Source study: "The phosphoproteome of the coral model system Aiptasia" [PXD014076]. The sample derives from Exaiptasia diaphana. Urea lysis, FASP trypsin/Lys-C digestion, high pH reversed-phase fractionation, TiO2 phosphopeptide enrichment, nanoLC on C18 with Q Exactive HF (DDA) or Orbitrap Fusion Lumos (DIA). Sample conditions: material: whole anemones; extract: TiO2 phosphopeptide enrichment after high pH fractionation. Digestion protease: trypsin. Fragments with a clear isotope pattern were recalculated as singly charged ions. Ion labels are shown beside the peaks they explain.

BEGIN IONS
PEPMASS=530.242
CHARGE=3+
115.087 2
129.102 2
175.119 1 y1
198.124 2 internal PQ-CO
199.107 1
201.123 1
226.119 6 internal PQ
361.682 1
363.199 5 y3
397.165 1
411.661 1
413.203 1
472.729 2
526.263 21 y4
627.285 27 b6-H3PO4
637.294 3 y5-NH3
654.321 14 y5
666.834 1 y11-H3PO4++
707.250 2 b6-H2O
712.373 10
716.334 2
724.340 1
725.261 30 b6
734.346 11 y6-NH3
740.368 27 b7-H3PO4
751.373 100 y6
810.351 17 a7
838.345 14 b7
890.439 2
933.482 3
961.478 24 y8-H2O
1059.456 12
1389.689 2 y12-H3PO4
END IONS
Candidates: {"TGS(ph)RQDIPQYSTR": "95%"}
PTMs: phosphorylation on S3; Formula: C62H102N21O26P; Calculated mass: 1587.7042 Da